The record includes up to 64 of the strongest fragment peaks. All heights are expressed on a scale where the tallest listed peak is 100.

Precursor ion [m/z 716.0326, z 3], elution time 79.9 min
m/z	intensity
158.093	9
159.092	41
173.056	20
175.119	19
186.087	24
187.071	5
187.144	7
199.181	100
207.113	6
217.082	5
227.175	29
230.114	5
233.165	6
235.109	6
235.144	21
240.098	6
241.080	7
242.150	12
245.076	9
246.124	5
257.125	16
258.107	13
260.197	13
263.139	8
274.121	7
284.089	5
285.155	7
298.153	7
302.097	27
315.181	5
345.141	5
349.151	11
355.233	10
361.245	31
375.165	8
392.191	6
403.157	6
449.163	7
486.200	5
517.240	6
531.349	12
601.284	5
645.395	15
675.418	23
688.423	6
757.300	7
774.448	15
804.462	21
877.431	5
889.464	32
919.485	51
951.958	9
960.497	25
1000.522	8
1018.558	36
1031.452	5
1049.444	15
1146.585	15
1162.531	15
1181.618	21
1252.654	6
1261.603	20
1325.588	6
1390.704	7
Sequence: LLQESWKDWADENGITIK, probability 99%
Modifications: none | Mass error: +0.8 ppm | Backbone bonds with an ion: 11 of 17 | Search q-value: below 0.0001 | Order not fixed by the main ion series: E4-K7, G14-I15, I17-K18
Interpreted peaks:
m/z 199.181: a2
m/z 159.092: imm W
m/z 889.464: y8
m/z 361.245: y3
m/z 227.175: b2
m/z 960.497: y9
m/z 1261.603: y11
m/z 1146.585: y10
m/z 774.448: y7
m/z 645.395: y6
m/z 260.197: y2
m/z 258.107: int. QE
m/z 531.349: y5
m/z 242.150: int. LQ
m/z 355.233: b3
m/z 951.958: y16-NH3++
m/z 245.076: int. DE
m/z 1000.522: b8
m/z 285.155: int. NGI
m/z 274.121: int. SW
m/z 517.240: int. SWKD
m/z 240.098: int. QE-H2O
m/z 230.114: int. QE-CO
m/z 315.181: int. WK
m/z 187.071: int. AD
m/z 345.141: int. QES
m/z 246.124: int. SW-CO
m/z 217.082: int. ES

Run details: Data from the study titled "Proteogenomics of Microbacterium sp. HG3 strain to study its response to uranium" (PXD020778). Source species: Microbacterium sp. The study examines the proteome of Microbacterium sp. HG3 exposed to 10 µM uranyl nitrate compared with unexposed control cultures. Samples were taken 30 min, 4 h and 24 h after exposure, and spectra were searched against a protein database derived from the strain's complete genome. Proteolysis: trypsin. What were the spectra measured on? Q Exactive HF.